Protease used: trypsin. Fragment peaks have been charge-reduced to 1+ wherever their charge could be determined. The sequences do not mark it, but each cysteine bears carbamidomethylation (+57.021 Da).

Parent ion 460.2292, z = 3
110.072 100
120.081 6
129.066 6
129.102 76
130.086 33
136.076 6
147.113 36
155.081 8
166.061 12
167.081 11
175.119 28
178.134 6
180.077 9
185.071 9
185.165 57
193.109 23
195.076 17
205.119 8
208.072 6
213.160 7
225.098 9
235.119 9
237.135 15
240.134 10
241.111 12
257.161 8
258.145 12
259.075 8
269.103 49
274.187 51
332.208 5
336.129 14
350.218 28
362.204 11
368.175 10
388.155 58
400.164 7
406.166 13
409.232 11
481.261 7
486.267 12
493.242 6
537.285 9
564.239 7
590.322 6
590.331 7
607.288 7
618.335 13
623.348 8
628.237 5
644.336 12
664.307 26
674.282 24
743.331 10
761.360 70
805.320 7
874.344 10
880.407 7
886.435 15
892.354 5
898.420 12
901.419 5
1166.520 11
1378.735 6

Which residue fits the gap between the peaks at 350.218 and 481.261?
The residue matching the gap of 131.043 is methionine (M), residue mass 131.040.

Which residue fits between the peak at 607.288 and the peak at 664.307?
The two peaks differ by 57.019; this matches glycine (G), residue mass 57.021.

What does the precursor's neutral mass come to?
Applying (m/z − 1.00728) × 3 yields 1377.666 Da.

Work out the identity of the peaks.
immonium H = 110.072; y1-H2O = 129.102; y1-NH3 = 130.086; y1 = 147.113; int PG = 155.081; a2 = 185.165; b2 = 213.160; int HP = 235.119; int VH = 237.135; y2-H2O = 257.161; y2-NH3 = 258.145; b3-H2O = 332.208; b3 = 350.218; y3 = 362.204; int VHM = 368.175; int PGNM = 400.164; int HMH = 406.166; b4 = 481.261; y4 = 493.242; y5 = 607.288; y6 = 664.307; y7 = 761.360; y8-H2O = 880.407; b8 = 886.435; y8 = 898.420; y10 = 1166.520

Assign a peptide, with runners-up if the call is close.
LVHMHPGNMSQK
Assignment confidence: high

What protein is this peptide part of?
tRNA (adenine(58)-N(1))-methyltransferase non-catalytic subunit TRM6 (LOC118263115, A0A9R0CVN9, Spodoptera frugiperda), residues 225 to 236.

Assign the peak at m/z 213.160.
Ion b2 is the peak at m/z 213.160: the first 2 residues (LV), charge 1+.